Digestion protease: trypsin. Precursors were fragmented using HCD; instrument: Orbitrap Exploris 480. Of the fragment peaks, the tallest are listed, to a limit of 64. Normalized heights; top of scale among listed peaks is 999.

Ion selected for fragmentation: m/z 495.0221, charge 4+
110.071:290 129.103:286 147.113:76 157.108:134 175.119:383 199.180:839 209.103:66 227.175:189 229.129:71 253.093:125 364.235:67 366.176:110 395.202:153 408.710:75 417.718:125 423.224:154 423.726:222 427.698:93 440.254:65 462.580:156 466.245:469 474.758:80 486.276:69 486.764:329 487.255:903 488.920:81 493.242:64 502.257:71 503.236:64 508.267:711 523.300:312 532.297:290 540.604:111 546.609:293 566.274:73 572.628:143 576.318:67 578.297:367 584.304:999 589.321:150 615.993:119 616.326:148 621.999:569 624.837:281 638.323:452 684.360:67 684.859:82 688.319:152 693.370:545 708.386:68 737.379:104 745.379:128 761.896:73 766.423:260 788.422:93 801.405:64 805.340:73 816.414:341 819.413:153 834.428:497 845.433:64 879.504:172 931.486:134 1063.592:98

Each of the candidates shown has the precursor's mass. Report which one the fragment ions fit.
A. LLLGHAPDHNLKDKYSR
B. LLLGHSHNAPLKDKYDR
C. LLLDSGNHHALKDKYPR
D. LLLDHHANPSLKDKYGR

D, that is, LLLDHHANPSLKDKYGR. Series b and y, matched ions: 7 for A, 6 for B, 8 for C and 20 for D.

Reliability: 0.99
Identified fragments:
175.119: y1
395.202: y3
523.300: y4
638.323: y5
766.423: y6
879.504: y7
440.254: y7 2+
1063.592: y9
532.297: y9 2+
589.321: y10 2+
624.837: y11 2+
693.370: y12 2+
462.580: y12 3+
761.896: y13 2+
508.267: y13 3+
819.413: y14 2+
546.609: y14 3+
584.304: y15 3+
621.999: y16 3+
227.175: b2
157.108: y1-H2O
616.326: y11-NH3 2+
684.360: y12-H2O 2+
684.859: y12-NH3 2+
199.180: a2
209.103: int(HA)
253.093: int(DH)
366.176: int(LDH)
503.236: int(LDHH)
110.071: H immonium